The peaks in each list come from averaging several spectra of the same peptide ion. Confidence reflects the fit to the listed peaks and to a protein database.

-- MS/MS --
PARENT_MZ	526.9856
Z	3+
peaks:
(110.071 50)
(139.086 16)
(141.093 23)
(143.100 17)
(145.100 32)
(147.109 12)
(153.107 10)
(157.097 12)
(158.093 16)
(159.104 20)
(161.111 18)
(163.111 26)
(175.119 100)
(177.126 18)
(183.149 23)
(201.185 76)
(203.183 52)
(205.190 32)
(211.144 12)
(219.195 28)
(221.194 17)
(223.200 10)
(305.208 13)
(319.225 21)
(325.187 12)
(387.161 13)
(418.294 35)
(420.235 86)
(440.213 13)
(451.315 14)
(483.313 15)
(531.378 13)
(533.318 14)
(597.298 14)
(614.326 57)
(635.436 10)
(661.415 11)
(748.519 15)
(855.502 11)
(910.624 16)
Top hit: [iTRAQ8plex]-DLK[iTRAQ8plex]PLNDR (prob. 0.99)
Modified residues: an iTRAQ 8-plex tag on the N-terminus and an iTRAQ 8-plex tag on K3
Calculated mass: 1577.9351 Da
Matched intensity: 35%
Backbone bonds with an ion: 4 of 7
Protein: 20 kDa chaperonin, chloroplastic (CPN20, O65282)
Protein positions: 159-166
Protein's organism: Arabidopsis thaliana
Peaks accounted for: 158.09 (y1-NH3), 175.12 (y1), 305.21 (intact tag), 325.19 (int PLN), 387.16 (y3-NH3), 420.24 (b1), 440.21 (int PLND), 483.31 (b3++), 533.32 (b2), 597.30 (y5-NH3), 614.33 (y5)

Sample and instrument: The biological source of the sample is Arabidopsis thaliana. The method of fragmentation was HCD.